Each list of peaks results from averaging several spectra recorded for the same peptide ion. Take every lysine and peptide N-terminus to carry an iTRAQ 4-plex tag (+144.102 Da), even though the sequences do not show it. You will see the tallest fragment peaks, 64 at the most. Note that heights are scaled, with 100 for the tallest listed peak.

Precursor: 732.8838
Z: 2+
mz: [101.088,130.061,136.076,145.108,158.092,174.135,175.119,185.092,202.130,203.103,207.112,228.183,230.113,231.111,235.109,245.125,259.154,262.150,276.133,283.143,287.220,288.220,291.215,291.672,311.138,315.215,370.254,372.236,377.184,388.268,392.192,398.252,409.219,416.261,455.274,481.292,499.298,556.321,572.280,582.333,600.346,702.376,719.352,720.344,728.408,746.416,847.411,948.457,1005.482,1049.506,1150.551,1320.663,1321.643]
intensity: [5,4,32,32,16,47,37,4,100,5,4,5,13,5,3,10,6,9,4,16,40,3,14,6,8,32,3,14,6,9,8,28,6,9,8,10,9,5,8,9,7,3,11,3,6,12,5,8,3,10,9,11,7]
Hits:
1) GLTTTQFYFSR	secure, 99%
PTMs: only the fixed ones | Theoretical neutral mass: 1463.7531 Da | Intensity explained: 83% | Bond coverage: 10 of 10 | Protein: Magnesium protoporphyrin IX methyltransferase, chloroplastic (CHLM, Q9SW18) | Organism: Arabidopsis thaliana | Order not fixed by the main ion series: none
Ions assigned: 136.076 [immonium Y], 145.108 [tag ion], 158.092 [y1-NH3], 174.135 [a1], 175.119 [y1], 185.092 [int TT-H2O], 202.130 [b1], 203.103 [int TT], 207.112 [int FS-CO], 230.113 [int TQ], 235.109 [int FS], 245.125 [y2-NH3], 262.150 [y2], 276.133 [int QF], 283.143 [int FY-CO], 287.220 [a2], 288.220 [a2 M+1], 311.138 [int FY], 315.215 [b2], 377.184 [int TQF], 388.268 [a3], 392.192 [y3-NH3], 398.252 [b3-H2O], 409.219 [y3], 416.261 [b3], 499.298 [b4-H2O], 572.280 [y4], 600.346 [b5-H2O], 719.352 [y5], 720.344 [y5 M+1], 728.408 [b6-H2O], 746.416 [b6], 847.411 [y6], 948.457 [y7], 1049.506 [y8], 1150.551 [y9]

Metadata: The biological material was derived from Arabidopsis thaliana. Fragmented using HCD.